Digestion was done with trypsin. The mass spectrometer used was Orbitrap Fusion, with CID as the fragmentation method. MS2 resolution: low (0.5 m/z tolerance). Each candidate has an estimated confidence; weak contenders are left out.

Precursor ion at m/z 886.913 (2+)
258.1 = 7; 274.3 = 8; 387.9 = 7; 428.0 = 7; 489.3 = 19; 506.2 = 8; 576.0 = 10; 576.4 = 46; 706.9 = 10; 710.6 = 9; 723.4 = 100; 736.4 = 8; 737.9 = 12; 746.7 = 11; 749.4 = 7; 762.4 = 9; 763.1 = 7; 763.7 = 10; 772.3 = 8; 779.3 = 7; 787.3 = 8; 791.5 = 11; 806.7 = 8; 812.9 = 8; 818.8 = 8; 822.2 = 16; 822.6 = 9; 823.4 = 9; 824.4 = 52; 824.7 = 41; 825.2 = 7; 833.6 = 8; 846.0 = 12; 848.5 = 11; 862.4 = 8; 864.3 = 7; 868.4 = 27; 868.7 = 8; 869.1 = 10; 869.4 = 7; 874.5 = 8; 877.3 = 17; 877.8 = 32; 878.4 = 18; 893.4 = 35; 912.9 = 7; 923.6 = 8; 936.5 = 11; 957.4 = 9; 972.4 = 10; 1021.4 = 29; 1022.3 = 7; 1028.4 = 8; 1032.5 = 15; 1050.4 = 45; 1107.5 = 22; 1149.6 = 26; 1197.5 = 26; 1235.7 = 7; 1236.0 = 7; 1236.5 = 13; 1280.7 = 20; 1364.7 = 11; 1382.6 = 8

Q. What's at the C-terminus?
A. Arginine, R.

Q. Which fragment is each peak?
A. 489.3 y4; 576.4 y5; 723.4 y6; 822.2 y7; 862.4 b7-H2O; 877.8 precursor-H2O^2+; 893.4 y8; 1021.4 y9; 1022.3 y9 M+1; 1032.5 b9-H2O; 1050.4 b9; 1149.6 y10; 1197.5 b10; 1280.7 y11

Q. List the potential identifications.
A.
* YSELMQQAVFSNEAR (99%)

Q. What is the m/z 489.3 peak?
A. It is y4 at m/z 489.3: the last 4 residues (NEAR), charge 1+.

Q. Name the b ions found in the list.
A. b9 and b10.

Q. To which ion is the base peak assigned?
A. The ion at m/z 723.4 is y6, corresponding to the last 6 residues (FSNEAR), charge 1+.